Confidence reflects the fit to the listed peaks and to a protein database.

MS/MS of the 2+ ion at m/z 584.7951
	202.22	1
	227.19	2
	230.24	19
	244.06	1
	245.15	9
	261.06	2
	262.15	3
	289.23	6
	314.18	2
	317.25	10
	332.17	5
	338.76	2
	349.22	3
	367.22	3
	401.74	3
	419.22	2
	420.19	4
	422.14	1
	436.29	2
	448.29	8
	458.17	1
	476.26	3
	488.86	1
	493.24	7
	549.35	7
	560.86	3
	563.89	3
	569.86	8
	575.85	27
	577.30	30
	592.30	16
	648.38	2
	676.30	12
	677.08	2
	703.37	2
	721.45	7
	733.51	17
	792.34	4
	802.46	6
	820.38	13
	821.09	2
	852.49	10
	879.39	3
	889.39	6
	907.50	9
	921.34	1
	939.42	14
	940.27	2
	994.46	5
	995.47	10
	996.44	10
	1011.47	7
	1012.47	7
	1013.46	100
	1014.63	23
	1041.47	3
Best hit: [+229.1629]-SMEVGSSSR
Estimated confidence: near certain, 99%
Competing matches: none in contention
Modifications: a TMT 6/10/11-plex tag on the N-terminus
Precursor error: -0.0 ppm
Matched intensity: 49%
Cleavages seen: 8 of 8
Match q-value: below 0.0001
Source protein: Unconventional myosin-VIIb (Myo7b, Q99MZ6)
Organism: Mus musculus
Measured neutral mass: 1167.576 Da
Order taken from the database: none
Fragment ions: 245.15 -> y2-NH3 | 262.15 -> y2 | 289.23 -> a1 | 317.25 -> b1 | 332.17 -> y3-NH3 | 349.22 -> y3 | 420.19 -> a2 | 436.29 -> y4 | 448.29 -> b2 | 476.26 -> y5-NH3 | 493.24 -> y5 | 549.35 -> a3 | 575.85 -> precursor-H2O 2+ | 577.30 -> b3 | 592.30 -> y6 | 648.38 -> a4 | 676.30 -> b4 | 703.37 -> y7-H2O | 721.45 -> y7 | 733.51 -> b5 | 802.46 -> b6-H2O | 820.38 -> b6 | 852.49 -> y8 | 879.39 -> a7 | 889.39 -> b7-H2O | 907.50 -> b7 | 994.46 -> b8

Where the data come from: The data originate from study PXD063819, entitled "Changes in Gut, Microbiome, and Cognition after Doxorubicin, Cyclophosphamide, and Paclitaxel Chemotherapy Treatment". The sample originates from Mus musculus. The protease used was trypsin. Data acquired on Orbitrap Eclipse. Fragments were measured at unit resolution, so match them within 0.5 m/z.